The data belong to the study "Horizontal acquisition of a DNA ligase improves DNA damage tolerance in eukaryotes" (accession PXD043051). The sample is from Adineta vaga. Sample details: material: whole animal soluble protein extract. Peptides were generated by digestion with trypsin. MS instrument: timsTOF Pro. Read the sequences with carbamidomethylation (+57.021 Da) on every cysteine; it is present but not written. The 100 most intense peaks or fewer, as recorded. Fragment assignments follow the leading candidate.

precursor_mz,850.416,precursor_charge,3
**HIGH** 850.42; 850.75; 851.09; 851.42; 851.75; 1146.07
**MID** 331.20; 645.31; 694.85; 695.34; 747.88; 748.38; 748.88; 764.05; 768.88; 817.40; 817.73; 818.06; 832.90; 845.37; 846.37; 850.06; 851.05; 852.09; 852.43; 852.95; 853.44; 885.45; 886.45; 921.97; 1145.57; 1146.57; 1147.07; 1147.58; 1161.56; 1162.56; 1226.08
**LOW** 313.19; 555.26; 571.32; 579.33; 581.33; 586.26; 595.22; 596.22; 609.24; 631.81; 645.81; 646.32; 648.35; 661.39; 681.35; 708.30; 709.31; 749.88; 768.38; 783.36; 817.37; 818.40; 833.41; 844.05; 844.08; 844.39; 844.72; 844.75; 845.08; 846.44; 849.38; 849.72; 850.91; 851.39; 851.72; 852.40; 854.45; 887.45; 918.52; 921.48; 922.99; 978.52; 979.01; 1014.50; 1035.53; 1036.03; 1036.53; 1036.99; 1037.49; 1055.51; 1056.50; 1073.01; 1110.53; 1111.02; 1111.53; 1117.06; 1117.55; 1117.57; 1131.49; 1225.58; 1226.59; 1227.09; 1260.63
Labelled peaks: y3-H2O 313.19, y3 331.20, int. PFYF 555.26, b5 595.22, b5 13C 596.22, b11 2+ 645.31, b11 2+ 13C 645.81, b11 2+ 13C2 646.32, b12 2+ 694.85, b6 708.30, b6 13C 709.31, y12 2+ 747.88, y12 2+ 13C 748.38, y12 2+ 13C2 748.88, y19 3+ 764.05, b13 2+ 768.38, b13 2+ 13C 768.88, a7 817.37, y20 3+ 817.40, y20 3+ 13C 817.73, y20 3+ 13C2 818.06, y20 3+ 13C3 818.40, b14 2+ 832.90, b14 2+ 13C 833.41, precursor-NH3 3+ 844.75, precursor-NH3 3+ 13C 845.08, b7 845.37, b7 13C 846.37, precursor 3+ 850.42, precursor 3+ 13C 850.75, precursor 3+ 13C2 851.09, precursor 3+ 13C3 851.42, y14 2+ 852.95, y14 2+ 13C 853.44, y7 885.45, y7 13C 886.45, y7 13C2 887.45, y15 2+ 921.48, y8 1014.50, y17 2+ 1035.53, y17 2+ 13C 1036.03, y17 2+ 13C2 1036.53, b9 1055.51, y18 2+ 1117.06, y18 2+ 13C 1117.55, y19 2+ 1145.57, y19 2+ 13C 1146.07, y19 2+ 13C2 1146.57, y19 2+ 13C3 1147.07, y9 1161.56, y9 13C 1162.56, y20 2+ 1225.58, y20 2+ 13C 1226.08, y20 2+ 13C2 1226.59, y20 2+ 13C3 1227.09, y10 1260.63
Peptide call: VCGYDIHPIPHVFEPFYFPSK (99%)
Modified residues: only the fixed ones
Elemental formula: C124H169N27O30S
Calculated mass: 2548.2249 Da
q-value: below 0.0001
Order taken from the database: P8-I9, P10-H11, P15-F18, P19-K21